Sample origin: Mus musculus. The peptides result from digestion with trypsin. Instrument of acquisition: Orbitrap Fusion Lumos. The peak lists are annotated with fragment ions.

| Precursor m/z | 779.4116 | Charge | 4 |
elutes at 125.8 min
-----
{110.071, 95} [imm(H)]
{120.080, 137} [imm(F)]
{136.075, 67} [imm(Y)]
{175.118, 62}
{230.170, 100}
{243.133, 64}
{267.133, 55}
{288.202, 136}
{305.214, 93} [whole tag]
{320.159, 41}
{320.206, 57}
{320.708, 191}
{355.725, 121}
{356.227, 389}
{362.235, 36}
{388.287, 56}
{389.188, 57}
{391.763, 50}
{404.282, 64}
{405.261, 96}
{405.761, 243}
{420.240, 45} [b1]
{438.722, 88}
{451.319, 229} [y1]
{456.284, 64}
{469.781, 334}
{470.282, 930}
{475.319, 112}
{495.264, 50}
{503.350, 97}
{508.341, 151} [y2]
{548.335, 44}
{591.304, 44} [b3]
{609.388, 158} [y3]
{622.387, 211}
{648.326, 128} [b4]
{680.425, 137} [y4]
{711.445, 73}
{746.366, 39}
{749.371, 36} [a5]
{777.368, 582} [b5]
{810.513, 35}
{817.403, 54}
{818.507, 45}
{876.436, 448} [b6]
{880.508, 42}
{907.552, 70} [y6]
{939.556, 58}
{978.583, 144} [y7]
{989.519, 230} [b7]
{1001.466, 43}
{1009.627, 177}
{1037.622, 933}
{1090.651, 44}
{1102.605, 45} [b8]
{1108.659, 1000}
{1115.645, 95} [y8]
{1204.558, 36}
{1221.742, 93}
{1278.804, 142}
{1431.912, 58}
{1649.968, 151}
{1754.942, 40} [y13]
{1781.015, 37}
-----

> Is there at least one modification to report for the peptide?
Yes. Modification list: a TMTpro tag on the N-terminus and a TMTpro tag on K23.

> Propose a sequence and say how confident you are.
  [TMTpro]-DGNGEVLLEEFSEYIHAQVATGK[TMTpro] | high, 99%

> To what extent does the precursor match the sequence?
Theoretical m/z 779.4114; mass error +0.2 ppm.

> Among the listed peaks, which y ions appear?
y1, y2, y3, y4, y6, y7, y8 and y13.

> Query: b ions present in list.
b1, b3, b4, b5, b6, b7 and b8.